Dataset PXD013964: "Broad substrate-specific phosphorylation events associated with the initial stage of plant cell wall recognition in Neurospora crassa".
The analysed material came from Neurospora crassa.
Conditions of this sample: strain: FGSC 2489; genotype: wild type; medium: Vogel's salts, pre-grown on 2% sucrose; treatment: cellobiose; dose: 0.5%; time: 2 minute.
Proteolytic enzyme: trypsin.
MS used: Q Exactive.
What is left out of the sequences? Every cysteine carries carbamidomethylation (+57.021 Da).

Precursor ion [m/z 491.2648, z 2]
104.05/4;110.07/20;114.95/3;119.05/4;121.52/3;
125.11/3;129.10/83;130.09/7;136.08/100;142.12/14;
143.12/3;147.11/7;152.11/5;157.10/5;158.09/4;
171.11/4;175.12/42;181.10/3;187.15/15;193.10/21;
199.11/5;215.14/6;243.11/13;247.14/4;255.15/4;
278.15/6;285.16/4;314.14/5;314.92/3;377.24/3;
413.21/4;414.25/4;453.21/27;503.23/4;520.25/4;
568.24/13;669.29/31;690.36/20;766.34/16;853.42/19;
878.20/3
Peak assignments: y1 (147.11), y2 (278.15), y4 (520.25), y6 (690.36), y7 (853.42), y1-H2O (129.10), y1-NH3 (130.09), y4-NH3 (503.23), GLN internal (285.16), GLNQ internal (413.21), imm. M (104.05), imm. Y (136.08)
Candidate: KYGLNQMK
Estimated confidence: 99%
Runners-up: none in contention
PTMs: none
Formula: C43H72N12O12S
Theoretical neutral mass: 980.5113 Da
Precursor mass error: +3.8 ppm
Share of listed intensity explained: 48%
Backbone bonds with an ion: 5 of 7
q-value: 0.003
Protein match: Plasma membrane ATPase (pma-1, P07038)
Residues: 99-106
Order not fixed by the main ion series: G3-L4, N5-Q6